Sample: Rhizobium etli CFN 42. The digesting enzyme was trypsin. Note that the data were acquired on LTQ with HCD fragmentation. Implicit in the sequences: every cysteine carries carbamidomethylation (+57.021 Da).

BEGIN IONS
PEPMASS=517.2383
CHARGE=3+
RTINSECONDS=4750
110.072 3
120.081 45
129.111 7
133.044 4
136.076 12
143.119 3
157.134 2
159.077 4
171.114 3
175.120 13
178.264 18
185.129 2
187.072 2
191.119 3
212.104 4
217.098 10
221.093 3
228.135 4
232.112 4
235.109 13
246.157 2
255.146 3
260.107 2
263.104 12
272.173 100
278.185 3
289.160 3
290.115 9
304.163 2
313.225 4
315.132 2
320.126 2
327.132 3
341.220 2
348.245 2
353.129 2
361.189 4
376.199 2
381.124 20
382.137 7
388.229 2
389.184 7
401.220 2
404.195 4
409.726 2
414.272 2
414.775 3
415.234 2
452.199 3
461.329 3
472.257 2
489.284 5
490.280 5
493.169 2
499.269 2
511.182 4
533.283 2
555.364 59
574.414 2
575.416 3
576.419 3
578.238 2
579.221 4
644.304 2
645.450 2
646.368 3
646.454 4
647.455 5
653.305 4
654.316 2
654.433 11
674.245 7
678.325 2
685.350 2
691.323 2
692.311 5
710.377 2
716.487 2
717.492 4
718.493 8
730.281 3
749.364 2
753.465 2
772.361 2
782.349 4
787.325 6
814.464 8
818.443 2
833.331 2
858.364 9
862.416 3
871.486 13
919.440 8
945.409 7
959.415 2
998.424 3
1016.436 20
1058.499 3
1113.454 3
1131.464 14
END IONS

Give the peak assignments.
175.120	y1
272.173	y2
653.305	y5
782.349	y6
945.409	y7
1058.499	y8
644.304	y11^2
263.104	b2
320.126	b3
255.146	y2-NH3
235.109	a2
382.137	int. HED
511.182	int. EHED
110.072	imm H
120.081	imm F
136.076	imm Y

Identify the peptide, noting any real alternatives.
1) FDGTALYEHEDPR 99%
Probably mixed in: YGCVPIVAR/2 at m/z 517.78, with b2 221.093, y2 246.157, b3 381.124, y5 555.364, y6 654.433, y7 814.464, y8 871.486